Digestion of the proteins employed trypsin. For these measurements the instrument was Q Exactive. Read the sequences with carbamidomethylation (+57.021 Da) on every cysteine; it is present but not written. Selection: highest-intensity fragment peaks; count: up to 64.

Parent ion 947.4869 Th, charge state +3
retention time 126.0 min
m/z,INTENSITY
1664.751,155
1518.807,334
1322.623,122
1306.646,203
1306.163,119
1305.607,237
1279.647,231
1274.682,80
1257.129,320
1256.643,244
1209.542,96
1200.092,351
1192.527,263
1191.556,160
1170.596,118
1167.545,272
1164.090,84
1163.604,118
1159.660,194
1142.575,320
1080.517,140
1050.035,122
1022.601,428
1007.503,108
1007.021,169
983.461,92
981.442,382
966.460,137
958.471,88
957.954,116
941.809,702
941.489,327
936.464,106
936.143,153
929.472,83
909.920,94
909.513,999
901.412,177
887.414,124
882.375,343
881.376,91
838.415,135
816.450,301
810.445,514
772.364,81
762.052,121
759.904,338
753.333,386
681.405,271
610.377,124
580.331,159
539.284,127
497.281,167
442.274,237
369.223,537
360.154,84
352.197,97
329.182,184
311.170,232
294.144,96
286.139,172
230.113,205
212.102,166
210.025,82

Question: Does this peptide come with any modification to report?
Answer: Modifications to report: none.

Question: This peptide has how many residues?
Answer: 25 residues long.

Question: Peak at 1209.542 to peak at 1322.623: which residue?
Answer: The difference is 113.081, which corresponds to leucine or isoleucine (L/I), residue mass 113.084.

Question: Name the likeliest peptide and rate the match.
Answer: QTVIDGQSHQDLPFDHLVEALQPPR
P(correct): 0.99

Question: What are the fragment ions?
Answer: y3 369.223 | y4 497.281 | y6 681.405 | y7 810.445 | y8 909.513 | y9 1022.601 | y10 1159.660 | y10++ 580.331 | y11 1274.682 | y13 1518.807 | y13++ 759.904 | y14++ 816.450 | y18++ 1050.035 | y20++ 1142.575 | y21++ 1200.092 | y22++ 1256.643 | y23++ 1306.163 | b2 230.113 | b3 329.182 | b9 966.460 | b11 1209.542 | b12 1322.623 | b16++ 909.920 | b19++ 1080.517 | y3-NH3 352.197 | y16-NH3++ 929.472 | b2-H2O 212.102 | b3-H2O 311.170 | b5-H2O 539.284 | b11-NH3 1192.527 | b12-NH3 1305.607 | b15-NH3 1664.751 | b16-NH3++ 901.412 | b17-NH3++ 957.954 | prec-H2O+++ 941.489 | prec-NH3+++ 941.809 | int. IDG 286.139 | int. PFD 360.154